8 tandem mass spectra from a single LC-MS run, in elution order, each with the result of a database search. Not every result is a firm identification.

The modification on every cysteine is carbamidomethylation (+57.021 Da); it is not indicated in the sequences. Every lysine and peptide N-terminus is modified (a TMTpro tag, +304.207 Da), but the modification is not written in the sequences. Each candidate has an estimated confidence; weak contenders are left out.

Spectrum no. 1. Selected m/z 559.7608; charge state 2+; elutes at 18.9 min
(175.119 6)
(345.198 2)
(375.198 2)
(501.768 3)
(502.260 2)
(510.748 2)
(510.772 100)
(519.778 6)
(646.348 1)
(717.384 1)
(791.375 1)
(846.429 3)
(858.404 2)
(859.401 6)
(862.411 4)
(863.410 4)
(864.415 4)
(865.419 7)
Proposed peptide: NSAS[Phospho]AER - about even or NS[Phospho]ASAER - about even
Too few site-determining ions to place the modification firmly.
What each peak is for the first candidate: 175.12 y(1), 375.20 y(3), 646.35 b(4)-H3PO4, 717.38 b(5)-H3PO4, 846.43 b(6)-H3PO4, 510.77 precursor-H3PO4 2+

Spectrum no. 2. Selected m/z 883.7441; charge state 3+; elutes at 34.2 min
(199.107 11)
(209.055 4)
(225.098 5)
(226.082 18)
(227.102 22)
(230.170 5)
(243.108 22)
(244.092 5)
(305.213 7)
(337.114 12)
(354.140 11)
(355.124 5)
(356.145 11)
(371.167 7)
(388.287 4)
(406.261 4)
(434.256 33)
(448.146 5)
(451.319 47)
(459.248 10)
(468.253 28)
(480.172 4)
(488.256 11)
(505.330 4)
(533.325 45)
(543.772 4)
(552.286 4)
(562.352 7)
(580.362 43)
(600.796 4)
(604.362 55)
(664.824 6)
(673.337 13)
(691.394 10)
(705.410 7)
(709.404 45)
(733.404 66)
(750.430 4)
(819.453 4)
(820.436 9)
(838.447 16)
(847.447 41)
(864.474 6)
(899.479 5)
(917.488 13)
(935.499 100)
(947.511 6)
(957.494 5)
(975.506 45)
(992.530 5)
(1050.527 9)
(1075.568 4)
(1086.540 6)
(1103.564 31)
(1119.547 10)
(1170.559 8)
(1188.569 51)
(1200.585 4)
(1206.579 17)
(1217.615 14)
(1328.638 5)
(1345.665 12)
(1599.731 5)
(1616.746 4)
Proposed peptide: EVAENQQNQSS[Phospho]DPEEEK - highly likely or EVAENQQNQS[Phospho]SDPEEEK - less likely
Too few site-determining ions to place the modification firmly.
What each peak is for the first candidate: 451.32 y(1), 580.36 y(2), 709.40 y(3), 838.45 y(4), 935.50 y(5), 468.25 y(5) 2+, 1050.53 y(6), 434.26 b(1), 533.33 b(2), 604.36 b(3), 733.40 b(4), 847.45 b(5), 975.51 b(6), 1103.56 b(7), 1217.62 b(8), 1345.67 b(9), 562.35 y(2)-H2O, 691.39 y(3)-H2O, 820.44 y(4)-H2O, 917.49 y(5)-H2O, 459.25 y(5)-H2O 2+, 1119.55 y(7)-H3PO4, 1206.58 y(8)-H3PO4, 957.49 b(6)-H2O, 1086.54 b(7)-NH3, 1200.59 b(8)-NH3, 1328.64 b(9)-NH3, 1616.75 b(12)-H3PO4, 406.26 a(1), 505.33 a(2), 705.41 a(4), 819.45 a(5), 947.51 a(6), 1075.57 a(7), 199.11 int(PE-CO), 226.08 int(EN-H2O), 227.10 int(PE), 243.11 int(NQ), 244.09 int(EN), 356.15 int(PEE), 371.17 int(NQQ), 305.21 intact tag

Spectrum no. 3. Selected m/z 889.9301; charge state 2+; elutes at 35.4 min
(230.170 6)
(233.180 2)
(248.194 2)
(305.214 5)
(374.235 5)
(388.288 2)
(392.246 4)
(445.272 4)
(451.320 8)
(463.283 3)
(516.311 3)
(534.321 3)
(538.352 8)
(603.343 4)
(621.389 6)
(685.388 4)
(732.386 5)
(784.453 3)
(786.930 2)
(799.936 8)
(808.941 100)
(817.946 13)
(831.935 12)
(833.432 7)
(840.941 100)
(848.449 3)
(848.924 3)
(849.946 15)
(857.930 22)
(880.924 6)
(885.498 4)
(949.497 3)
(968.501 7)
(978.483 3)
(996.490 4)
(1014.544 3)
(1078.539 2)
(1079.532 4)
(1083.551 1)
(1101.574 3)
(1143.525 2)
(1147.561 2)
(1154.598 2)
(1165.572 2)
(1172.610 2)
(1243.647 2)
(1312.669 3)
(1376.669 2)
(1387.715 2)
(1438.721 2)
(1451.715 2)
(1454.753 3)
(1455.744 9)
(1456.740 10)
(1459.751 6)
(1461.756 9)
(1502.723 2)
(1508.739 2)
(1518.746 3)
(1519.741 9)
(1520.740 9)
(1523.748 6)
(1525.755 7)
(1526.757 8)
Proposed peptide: SAAS[Phospho]ETYM[Oxidation]SK - highly likely
What each peak is: 451.32 y(1), 538.35 y(2), 685.39 y(3), 848.45 y(4), 949.50 y(5), 1078.54 y(6), 392.25 b(1), 463.28 b(2), 534.32 b(3), 621.39 y(3)-CH4SO, 784.45 y(4)-CH4SO, 885.50 y(5)-CH4SO, 1014.54 y(6)-CH4SO, 1147.56 y(7)-H3PO4, 445.27 b(2)-H2O, 516.31 b(3)-H2O, 603.34 b(4)-H3PO4, 732.39 b(5)-H3PO4, 833.43 b(6)-H3PO4, 996.49 b(7)-H3PO4, 1143.53 b(8)-H3PO4, 840.94 precursor-H3PO4 2+, 857.93 precursor-CH4SO 2+, 880.92 precursor-H2O 2+, 305.21 intact tag

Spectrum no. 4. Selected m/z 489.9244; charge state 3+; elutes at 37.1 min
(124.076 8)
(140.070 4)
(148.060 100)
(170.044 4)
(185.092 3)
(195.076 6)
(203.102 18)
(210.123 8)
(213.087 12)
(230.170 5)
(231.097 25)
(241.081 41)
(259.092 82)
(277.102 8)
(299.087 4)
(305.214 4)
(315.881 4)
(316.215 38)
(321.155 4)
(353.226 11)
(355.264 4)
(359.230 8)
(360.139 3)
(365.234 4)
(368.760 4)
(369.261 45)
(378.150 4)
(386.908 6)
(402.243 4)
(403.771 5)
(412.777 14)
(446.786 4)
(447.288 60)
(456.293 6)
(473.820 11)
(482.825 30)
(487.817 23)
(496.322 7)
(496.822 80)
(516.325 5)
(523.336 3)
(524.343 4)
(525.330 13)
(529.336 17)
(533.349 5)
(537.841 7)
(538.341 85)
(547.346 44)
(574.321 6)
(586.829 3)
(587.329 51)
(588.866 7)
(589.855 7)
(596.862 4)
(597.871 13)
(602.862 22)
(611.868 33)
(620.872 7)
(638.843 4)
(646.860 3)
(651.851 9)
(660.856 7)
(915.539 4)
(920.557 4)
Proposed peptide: KSS[Phospho]VTEE - more likely than not or KS[Phospho]SVTEE - less likely
Too few site-determining ions to place the modification firmly.
What each peak is for the first candidate: 148.06 y(1), 277.10 y(2), 378.15 y(3), 369.26 b(1) 2+, 412.78 b(2) 2+, 660.86 b(6) 2+, 259.09 y(2)-H2O, 360.14 y(3)-H2O, 403.77 b(2)-H2O 2+, 447.29 b(3)-H3PO4 2+, 496.82 b(4)-H3PO4 2+, 547.35 b(5)-H3PO4 2+, 587.33 b(5)-H2O 2+, 611.87 b(6)-H3PO4 2+, 651.85 b(6)-H2O 2+, 203.10 int(TE-CO), 213.09 int(TE-H2O), 231.10 int(TE), 305.21 intact tag

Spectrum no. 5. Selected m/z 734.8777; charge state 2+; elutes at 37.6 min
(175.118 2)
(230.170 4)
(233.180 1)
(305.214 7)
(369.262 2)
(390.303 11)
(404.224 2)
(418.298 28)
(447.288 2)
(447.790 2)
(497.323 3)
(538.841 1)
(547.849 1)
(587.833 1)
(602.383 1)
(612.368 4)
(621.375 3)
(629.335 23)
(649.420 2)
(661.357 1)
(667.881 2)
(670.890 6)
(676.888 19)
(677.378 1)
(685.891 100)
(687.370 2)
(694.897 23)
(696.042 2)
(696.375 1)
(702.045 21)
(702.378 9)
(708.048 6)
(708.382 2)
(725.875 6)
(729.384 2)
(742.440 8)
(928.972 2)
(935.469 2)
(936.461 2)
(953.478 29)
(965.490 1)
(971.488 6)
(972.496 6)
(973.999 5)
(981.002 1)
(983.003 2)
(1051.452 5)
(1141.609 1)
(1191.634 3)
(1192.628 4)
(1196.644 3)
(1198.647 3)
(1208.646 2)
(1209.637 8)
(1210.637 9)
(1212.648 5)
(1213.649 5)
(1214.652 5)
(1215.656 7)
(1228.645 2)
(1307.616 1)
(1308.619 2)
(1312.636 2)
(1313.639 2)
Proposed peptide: IPSAS[Phospho]PQTQR - almost certain
What each peak is: 175.12 y(1), 404.22 y(3), 629.34 y(5), 1051.45 y(9), 418.30 b(1), 602.38 b(3), 953.48 y(9)-H3PO4, 742.44 b(5)-H3PO4, 390.30 a(1), 685.89 precursor-H3PO4 2+, 725.88 precursor-H2O 2+, 305.21 intact tag

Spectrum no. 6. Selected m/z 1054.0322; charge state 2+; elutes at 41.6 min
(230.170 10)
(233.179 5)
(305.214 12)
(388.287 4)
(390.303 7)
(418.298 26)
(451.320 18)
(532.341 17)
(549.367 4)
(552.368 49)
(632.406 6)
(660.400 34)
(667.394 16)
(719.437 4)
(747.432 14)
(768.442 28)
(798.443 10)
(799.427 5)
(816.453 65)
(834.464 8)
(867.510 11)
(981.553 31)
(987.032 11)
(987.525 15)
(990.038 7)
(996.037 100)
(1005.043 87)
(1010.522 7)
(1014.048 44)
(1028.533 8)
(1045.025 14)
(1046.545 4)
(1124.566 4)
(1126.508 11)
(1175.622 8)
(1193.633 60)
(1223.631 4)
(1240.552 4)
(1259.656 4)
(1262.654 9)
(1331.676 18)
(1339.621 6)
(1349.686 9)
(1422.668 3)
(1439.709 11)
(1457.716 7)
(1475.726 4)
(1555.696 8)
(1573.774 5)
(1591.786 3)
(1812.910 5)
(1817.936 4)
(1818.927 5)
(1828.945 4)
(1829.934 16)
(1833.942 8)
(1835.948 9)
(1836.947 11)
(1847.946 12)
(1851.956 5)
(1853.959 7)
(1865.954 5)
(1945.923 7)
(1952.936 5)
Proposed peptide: LNQSS[Phospho]PDNVTDTK - almost certain
What each peak is: 451.32 y(1), 552.37 y(2), 667.39 y(3), 768.44 y(4), 867.51 y(5), 981.55 y(6), 1193.63 y(8), 418.30 b(1), 532.34 b(2), 660.40 b(3), 747.43 b(4), 1126.51 b(7), 1240.55 b(8), 1339.62 b(9), 1555.70 b(11), 1175.62 y(8)-H2O, 1262.65 y(9)-H3PO4, 1349.69 y(10)-H3PO4, 1591.79 y(12)-H3PO4, 816.45 b(5)-H3PO4, 1028.53 b(7)-H3PO4, 1422.67 b(10)-H2O, 1457.72 b(11)-H3PO4, 390.30 a(1), 632.41 a(3), 719.44 a(4), 1005.04 precursor-H3PO4 2+, 1045.03 precursor-H2O 2+, 305.21 intact tag

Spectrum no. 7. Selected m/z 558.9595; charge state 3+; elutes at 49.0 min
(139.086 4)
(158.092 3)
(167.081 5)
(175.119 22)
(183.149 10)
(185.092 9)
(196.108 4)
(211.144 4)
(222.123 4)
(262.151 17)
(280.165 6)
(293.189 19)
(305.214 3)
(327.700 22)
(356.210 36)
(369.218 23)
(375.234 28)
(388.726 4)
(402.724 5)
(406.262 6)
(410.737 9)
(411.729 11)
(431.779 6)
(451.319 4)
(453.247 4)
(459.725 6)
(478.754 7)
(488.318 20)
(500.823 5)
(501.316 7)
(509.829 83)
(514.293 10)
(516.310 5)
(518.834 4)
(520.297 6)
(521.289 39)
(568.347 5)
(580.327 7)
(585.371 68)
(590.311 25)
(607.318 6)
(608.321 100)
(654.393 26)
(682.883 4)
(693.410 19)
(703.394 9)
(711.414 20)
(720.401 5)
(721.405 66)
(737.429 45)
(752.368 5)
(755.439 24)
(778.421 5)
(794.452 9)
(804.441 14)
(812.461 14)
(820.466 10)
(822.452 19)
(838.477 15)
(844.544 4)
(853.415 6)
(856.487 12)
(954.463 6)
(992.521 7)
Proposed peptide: TDSLTTS[Phospho]PILSR - almost certain
What each peak is: 175.12 y(1), 262.15 y(2), 375.23 y(3), 488.32 y(4), 585.37 y(5), 293.19 y(5) 2+, 752.37 y(6), 853.42 y(7), 954.46 y(8), 406.26 b(1), 521.29 b(2), 608.32 b(3), 721.41 b(4), 822.45 b(5), 158.09 y(1)-NH3, 568.35 y(5)-NH3, 654.39 y(6)-H3PO4, 327.70 y(6)-H3PO4 2+, 755.44 y(7)-H3PO4, 856.49 y(8)-H3PO4, 590.31 b(3)-H2O, 703.39 b(4)-H2O, 804.44 b(5)-H2O, 992.52 b(7)-H3PO4, 580.33 a(3), 693.41 a(4), 794.45 a(5), 183.15 int(PI-CO), 211.14 int(PI), 305.21 intact tag

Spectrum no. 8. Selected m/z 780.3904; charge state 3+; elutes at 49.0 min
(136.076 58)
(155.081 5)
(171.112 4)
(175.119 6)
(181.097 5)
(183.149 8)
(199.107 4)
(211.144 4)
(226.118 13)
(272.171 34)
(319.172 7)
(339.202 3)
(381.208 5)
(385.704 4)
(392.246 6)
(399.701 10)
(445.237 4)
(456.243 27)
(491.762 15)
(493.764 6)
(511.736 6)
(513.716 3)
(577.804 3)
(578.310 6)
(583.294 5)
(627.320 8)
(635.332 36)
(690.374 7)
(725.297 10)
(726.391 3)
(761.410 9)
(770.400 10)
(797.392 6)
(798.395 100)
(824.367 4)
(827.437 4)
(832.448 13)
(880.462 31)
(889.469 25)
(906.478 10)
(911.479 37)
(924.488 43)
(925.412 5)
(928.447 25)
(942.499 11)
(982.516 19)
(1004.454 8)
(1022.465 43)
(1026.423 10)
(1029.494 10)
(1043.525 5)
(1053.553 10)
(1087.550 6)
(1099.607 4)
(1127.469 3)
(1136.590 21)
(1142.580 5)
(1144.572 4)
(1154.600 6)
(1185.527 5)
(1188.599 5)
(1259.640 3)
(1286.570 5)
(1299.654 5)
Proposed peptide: SPSGGAAGPLLTPSQS[Phospho]LDGSR - more likely than not or SPSGGAAGPLLTPS[Phospho]QSLDGSR - less likely
Too few site-determining ions to place the modification firmly.
What each peak is for the first candidate: 175.12 y(1), 319.17 y(3), 1026.42 y(9), 513.72 y(9) 2+, 1127.47 y(10), 392.25 b(1), 690.37 b(5), 761.41 b(6), 832.45 b(7), 889.47 b(8), 1099.61 b(10), 928.45 y(9)-H3PO4, 1029.49 y(10)-H3PO4, 1142.58 y(11)-H3PO4

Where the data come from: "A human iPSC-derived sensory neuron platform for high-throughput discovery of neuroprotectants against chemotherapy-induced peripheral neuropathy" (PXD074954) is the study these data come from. In terms of species, the sample is from Homo sapiens. SDS lysis, reduction/alkylation, methanol/chloroform precipitation, Lys-C/trypsin digestion, Fe-NTA phosphopeptide enrichment, TMTpro 18plex labelling, high-pH reversed-phase fractionation into 24 fractions, LC-MS/MS on Orbitrap Ascend. Sample details: run type: fraction series; extract: Fe-NTA phosphopeptide enrichment; fraction: 18. Peptides were generated by digestion with trypsin. Fragmentation by HCD; spectra measured on Orbitrap Ascend.